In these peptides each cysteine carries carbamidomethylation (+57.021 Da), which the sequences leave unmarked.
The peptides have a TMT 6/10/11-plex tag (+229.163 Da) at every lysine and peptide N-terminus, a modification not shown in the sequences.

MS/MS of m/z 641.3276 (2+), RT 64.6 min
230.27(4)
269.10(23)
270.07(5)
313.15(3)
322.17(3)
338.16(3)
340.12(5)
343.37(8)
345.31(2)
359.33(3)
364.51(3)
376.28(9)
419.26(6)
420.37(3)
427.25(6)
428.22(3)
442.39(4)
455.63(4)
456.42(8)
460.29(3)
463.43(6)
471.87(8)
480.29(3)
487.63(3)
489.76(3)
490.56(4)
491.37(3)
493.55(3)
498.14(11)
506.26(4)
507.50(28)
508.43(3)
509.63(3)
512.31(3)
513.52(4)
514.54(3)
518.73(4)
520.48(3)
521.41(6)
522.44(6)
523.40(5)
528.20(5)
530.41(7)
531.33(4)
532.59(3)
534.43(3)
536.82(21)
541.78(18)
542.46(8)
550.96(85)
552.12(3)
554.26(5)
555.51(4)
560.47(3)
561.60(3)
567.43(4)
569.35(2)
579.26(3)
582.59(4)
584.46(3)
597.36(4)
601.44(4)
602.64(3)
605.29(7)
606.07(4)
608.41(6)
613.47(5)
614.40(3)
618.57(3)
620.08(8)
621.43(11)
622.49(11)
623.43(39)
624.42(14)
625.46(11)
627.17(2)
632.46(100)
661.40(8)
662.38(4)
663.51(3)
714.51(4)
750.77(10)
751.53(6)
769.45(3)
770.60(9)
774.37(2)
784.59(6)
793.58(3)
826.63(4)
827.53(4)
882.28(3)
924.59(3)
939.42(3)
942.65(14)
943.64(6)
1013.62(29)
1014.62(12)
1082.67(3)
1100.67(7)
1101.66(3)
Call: ILGQEGDASY
Confidence: very strong
PTMs: only the fixed ones; Monoisotopic mass: 1280.6451 Da; Mass error: -3.5 ppm; Share of listed intensity explained: 36%; Taxon: Homo sapiens; Peptide ends: one end was not made by the enzyme; Residues whose order the peaks leave open: Q4-E5, G6-D7
Interpreted peaks:
| m/z | ion |
|---|---|
| 269.10 | y2 |
| 322.17 | y3-H2O |
| 343.37 | b1 |
| 456.42 | b2 |
| 512.31 | y5 |
| 513.52 | b3 |
| 613.47 | a4 |
| 623.43 | b4-H2O |
| 632.46 | prec-H2O++ |
| 769.45 | y7 |
| 770.60 | b5 |
| 924.59 | b7-H2O |
| 939.42 | y9 |
| 942.65 | b7 |
| 943.64 | b7 M+1 |
| 1013.62 | b8 |
| 1014.62 | b8 M+1 |
| 1082.67 | b9-H2O |
| 1100.67 | b9 |
| 1101.66 | b9 M+1 |

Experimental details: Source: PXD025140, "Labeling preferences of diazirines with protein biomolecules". The analysed material came from Homo sapiens. Conditions of this sample: strain: SK-N-SH; material: cells; extract: streptavidin enrichment of probe-labelled proteins, tryptic peptides; fraction: fraction 1. Enzyme used for proteolysis: trypsin. Tandem mass spectra were obtained on Orbitrap Fusion by means of CID fragmentation. Fragment masses are of low resolution, good to about 0.5 m/z.